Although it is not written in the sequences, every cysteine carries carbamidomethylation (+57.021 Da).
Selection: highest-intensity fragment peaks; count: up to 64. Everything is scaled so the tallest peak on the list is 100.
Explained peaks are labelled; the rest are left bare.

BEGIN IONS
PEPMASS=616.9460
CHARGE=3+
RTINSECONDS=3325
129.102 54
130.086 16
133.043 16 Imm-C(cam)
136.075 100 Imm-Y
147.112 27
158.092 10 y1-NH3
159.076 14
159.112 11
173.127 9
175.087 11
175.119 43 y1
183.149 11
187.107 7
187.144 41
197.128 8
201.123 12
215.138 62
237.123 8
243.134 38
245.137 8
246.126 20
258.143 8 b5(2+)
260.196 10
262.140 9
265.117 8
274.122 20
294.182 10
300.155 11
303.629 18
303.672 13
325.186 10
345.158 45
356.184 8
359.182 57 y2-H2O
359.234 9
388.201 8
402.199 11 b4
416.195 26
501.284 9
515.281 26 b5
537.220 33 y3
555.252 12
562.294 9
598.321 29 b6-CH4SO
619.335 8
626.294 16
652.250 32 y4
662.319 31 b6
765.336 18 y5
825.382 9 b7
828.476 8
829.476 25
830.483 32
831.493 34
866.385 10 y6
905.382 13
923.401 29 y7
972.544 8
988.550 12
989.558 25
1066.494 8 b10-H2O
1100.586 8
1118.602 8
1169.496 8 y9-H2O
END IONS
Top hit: KGTDIM(+15.99)YTGTLDCW(+15.99)R (confidence 90%)
Modifications: oxidation on M6 and oxidation on W14
Formula: C78H121N21O27S2
Theoretical neutral mass: 1847.8182 Da
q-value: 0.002
Species: Homo sapiens

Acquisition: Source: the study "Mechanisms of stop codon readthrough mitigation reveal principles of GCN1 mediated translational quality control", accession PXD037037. The study's record names Caenorhabditis elegans and Homo sapiens. Protease for the digest: trypsin. The fragmentation method was HCD, and the measurements were made on Q Exactive HF.